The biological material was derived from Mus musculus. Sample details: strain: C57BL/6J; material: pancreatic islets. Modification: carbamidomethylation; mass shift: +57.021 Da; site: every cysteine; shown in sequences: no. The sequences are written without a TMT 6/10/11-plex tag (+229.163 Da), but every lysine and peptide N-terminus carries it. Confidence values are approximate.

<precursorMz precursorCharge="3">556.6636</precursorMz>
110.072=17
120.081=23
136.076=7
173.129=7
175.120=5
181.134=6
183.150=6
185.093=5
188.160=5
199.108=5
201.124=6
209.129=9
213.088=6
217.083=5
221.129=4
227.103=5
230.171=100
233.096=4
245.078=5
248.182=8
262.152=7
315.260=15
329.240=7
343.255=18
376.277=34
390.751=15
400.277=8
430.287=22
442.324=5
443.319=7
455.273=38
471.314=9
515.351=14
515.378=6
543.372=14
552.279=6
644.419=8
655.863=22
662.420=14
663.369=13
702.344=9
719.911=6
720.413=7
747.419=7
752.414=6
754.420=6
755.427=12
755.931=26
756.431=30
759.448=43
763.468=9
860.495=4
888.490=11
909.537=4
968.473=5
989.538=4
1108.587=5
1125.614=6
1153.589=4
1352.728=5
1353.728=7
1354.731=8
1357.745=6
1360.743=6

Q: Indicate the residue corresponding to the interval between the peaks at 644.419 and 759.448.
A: The separation is 115.029, consistent with asparagine (N) with deamidation at residue mass 115.027.

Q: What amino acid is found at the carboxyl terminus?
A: K, lysine.

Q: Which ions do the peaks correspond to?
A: 376.277 (y1 +K), 390.751 (y4^2 +TFR), 909.537 (y5 +E), 455.273 (y5^2), 1125.614 (y7 +TN(deam)), 663.369 (y9^2 +SI), 343.255 (b1 +L), 430.287 (b2 +S), 543.372 (b3 +I), 644.419 (b4 +T), 759.448 (b5 +N(deam)), 888.490 (b6 +E), 989.538 (b7 +T), 515.351 (y2-17), 662.420 (y3-17), 763.468 (y4-17), 1108.587 (y7-17), 315.260 (a1), 515.378 (a3), 860.495 (a6), 173.129 (int SI-28), 201.124 (int SI), 217.083 (int TN(deam)), 245.078 (int N(deam)E), 120.081 (F immonium), 230.171 (cleaved tag)

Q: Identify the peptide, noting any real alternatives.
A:
#1 LSITN(deam)ETFRK (99%)

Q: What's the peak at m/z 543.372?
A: m/z 543.372, ion b3, the first 3 residues (LSI), charge 1+.

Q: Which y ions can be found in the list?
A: y1, y4, y5, y7 and y9.